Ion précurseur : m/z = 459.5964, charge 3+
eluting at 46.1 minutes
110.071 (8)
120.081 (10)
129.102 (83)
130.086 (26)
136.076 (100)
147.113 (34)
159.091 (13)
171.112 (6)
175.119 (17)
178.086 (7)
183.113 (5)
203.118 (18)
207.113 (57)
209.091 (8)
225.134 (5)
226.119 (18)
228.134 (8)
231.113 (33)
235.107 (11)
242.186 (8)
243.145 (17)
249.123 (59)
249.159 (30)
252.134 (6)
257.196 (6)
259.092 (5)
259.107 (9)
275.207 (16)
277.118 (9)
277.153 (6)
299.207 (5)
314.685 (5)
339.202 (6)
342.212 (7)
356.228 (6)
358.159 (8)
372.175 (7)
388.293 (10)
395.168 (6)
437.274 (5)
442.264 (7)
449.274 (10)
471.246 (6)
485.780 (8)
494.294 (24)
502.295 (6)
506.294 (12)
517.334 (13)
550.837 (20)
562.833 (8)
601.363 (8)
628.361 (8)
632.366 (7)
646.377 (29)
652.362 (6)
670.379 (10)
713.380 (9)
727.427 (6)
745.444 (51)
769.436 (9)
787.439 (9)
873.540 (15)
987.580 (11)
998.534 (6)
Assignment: (ac)-AYINKVEELKK
Posterior probability: 0.99
Close rivals: none found
Matched intensity: 66%; Bonds covered: 10 of 10; Protein: Acyl-CoA-binding protein (DBI, P07108); Protein positions: 73-83; Species: Homo sapiens; Neutral mass: 1375.767 Da; Order not shown by the fragments: none
Annotation: 129.102 -> y1-H2O | 130.086 -> y1-NH3 | 136.076 -> imm(Y) | 147.113 -> y1 | 228.134 -> int IN | 242.186 -> int LK | 243.145 -> int NK | 249.123 -> a2 | 249.159 -> int YI-CO | 257.196 -> y2-H2O | 259.092 -> int EE | 259.107 -> b2-H2O | 275.207 -> y2 | 277.118 -> b2 | 277.153 -> int YI | 314.685 -> y5-H2O²⁺ | 342.212 -> int NKV | 356.228 -> int INK | 358.159 -> int VEE | 372.175 -> int EEL | 388.293 -> y3 | 437.274 -> y7²⁺ | 471.246 -> int VEEL | 485.780 -> y8-NH3²⁺ | 494.294 -> y8²⁺ | 517.334 -> y4 | 550.837 -> y9²⁺ | 628.361 -> y5-H2O | 632.366 -> y10²⁺ | 646.377 -> y5 | 727.427 -> y6-H2O | 745.444 -> y6 | 873.540 -> y7 | 987.580 -> y8

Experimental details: Organism of origin: Homo sapiens. Conditions of this sample: clinical group: histologically normal; time: adult; material: spinal cord; extract: SDS-PAGE gel protein fractionation; method: gel fractionation, LTQ Orbitrap Elite; fraction: 22. The proteins had been digested by trypsin. These are HCD spectra.